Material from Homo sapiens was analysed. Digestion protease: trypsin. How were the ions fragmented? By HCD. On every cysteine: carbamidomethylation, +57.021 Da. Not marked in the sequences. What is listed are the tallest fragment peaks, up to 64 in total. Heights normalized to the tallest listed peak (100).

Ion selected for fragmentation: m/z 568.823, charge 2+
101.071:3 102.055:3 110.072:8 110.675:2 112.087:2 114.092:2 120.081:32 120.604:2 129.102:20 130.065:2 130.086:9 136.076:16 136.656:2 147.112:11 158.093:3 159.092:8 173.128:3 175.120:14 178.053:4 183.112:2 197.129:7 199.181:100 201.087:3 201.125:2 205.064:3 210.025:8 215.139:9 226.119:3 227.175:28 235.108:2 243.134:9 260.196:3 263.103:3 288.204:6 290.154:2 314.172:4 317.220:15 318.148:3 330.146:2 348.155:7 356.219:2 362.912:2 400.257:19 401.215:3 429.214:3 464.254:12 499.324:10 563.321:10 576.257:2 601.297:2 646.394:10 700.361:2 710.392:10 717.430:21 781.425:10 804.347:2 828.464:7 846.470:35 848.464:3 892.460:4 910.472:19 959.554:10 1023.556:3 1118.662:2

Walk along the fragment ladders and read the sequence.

The precursor appears at m/z 568.823 with charge 2+; its neutral mass is 1135.631 Da.

With water plus a proton (19.018) as the starting point, the y ladder from the C-terminus reads:
y1 147.112: +128.094 = K
y2 260.196: +113.084 = L/I
y3 317.220: +57.024 = G
y4 464.254: +147.034 = M(+15.99)
y5 563.321: +99.067 = V
y6 710.392: +147.071 = F
y7 781.425: +71.033 = A
y8 910.472: +129.047 = E
y9 1023.556: +113.084 = L/I
Intact peptide (MH+) less the final y ion: 113.08 = L/I

b ladder, starting at 1.007 for a proton, read from the N-terminus:
b2 227.175: +226.168 = perhaps L/I + L/I
b3 356.219: +129.044 = E

Matched peptide: ILEAFVM(ox)GLK. Calculated mass: 1135.631 Da. The masses do not tell L from I, so that choice is not read from the ladders.

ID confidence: 99%
Peak labels: 147.112 -> y1 | 260.196 -> y2 | 317.220 -> y3 | 464.254 -> y4 | 563.321 -> y5 | 710.392 -> y6 | 781.425 -> y7 | 910.472 -> y8 | 1023.556 -> y9 | 227.175 -> b2 | 356.219 -> b3 | 129.102 -> y1-18 | 130.086 -> y1-17 | 400.257 -> y4-64 | 499.324 -> y5-64 | 646.394 -> y6-64 | 717.430 -> y7-64 | 846.470 -> y8-64 | 892.460 -> y8-18 | 959.554 -> y9-64 | 199.181 -> a2 | 201.087 -> int(EA) | 205.064 -> int(M(ox)G) | 215.139 -> int(LE-28) | 243.134 -> int(LE) | 314.172 -> int(LEA) | 318.148 -> int(M(ox)GL) | 330.146 -> int(EAF-18) | 348.155 -> int(EAF) | 102.055 -> imm. E | 120.081 -> imm. F